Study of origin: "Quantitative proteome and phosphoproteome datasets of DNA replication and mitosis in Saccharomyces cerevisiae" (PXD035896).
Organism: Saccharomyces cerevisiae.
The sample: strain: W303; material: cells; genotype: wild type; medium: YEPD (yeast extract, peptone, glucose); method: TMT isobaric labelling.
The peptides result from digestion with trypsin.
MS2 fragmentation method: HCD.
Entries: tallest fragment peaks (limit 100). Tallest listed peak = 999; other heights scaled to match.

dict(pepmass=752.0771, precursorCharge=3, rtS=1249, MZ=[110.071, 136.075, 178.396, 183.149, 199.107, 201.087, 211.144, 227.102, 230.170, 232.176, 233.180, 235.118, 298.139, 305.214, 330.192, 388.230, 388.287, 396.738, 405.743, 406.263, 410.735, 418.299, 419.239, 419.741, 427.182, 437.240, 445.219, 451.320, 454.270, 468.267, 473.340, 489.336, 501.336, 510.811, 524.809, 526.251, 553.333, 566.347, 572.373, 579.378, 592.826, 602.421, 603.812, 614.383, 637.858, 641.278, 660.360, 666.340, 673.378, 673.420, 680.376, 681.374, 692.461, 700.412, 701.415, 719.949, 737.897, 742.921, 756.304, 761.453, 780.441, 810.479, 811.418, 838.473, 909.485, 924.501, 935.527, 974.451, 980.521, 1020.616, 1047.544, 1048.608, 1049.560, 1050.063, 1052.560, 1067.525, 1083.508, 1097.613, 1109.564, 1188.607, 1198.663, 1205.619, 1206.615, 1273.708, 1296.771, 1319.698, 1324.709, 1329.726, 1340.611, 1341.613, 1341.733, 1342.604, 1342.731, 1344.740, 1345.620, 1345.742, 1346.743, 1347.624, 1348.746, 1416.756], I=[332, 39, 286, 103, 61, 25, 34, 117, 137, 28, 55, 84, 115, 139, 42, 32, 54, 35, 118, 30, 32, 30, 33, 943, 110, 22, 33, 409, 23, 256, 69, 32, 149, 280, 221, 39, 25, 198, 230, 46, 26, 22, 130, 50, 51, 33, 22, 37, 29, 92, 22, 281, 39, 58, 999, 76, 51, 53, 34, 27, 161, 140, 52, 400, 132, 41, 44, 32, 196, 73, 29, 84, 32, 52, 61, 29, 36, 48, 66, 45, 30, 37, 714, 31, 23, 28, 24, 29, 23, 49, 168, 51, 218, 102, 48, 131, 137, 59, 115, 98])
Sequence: (tmtpro)-PVAEHPLPEAEVDDK(tmtpro) (prob. 99%)
Theoretical neutral mass: 2253.2138 Da
Mass error: -1.9 ppm
Backbone bonds with an ion: 13 of 14
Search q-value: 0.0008
Taxon: Saccharomyces cerevisiae
Labelled peaks:
m/z 110.071: H immonium
m/z 183.149: internal-PL-28
m/z 199.107: internal-PE-28
m/z 201.087: internal-AE
m/z 211.144: internal-PL
m/z 227.102: internal-PE
m/z 235.118: internal-HP
m/z 298.139: internal-PEA
m/z 305.214: cleaved tag
m/z 410.735: b5-18(2+)
m/z 419.741: b5(2+)
m/z 427.182: internal-PEAE
m/z 437.240: internal-PLPE
m/z 451.320: y1
m/z 468.267: b6(2+)
m/z 473.340: a2
m/z 501.336: b2
m/z 524.809: b7(2+)
m/z 526.251: internal-PEAEV
m/z 566.347: y2
m/z 572.373: b3
m/z 603.812: y8(2+)
m/z 637.858: b9(2+)
m/z 641.278: internal-PEAEVD
m/z 660.360: y9(2+)
m/z 673.378: b10(2+)
m/z 673.420: a4
m/z 681.374: y3
m/z 701.415: b4
m/z 737.897: b11(2+)
m/z 780.441: y4
m/z 810.479: a5
m/z 838.473: b5
m/z 909.485: y5
m/z 935.527: b6
m/z 980.521: y6
m/z 1020.616: a7
m/z 1048.608: b7
m/z 1109.564: y7
m/z 1188.607: y8-18
m/z 1206.615: y8
m/z 1319.698: y9
m/z 1345.742: b10
m/z 1346.743: b10 13C
m/z 1416.756: y10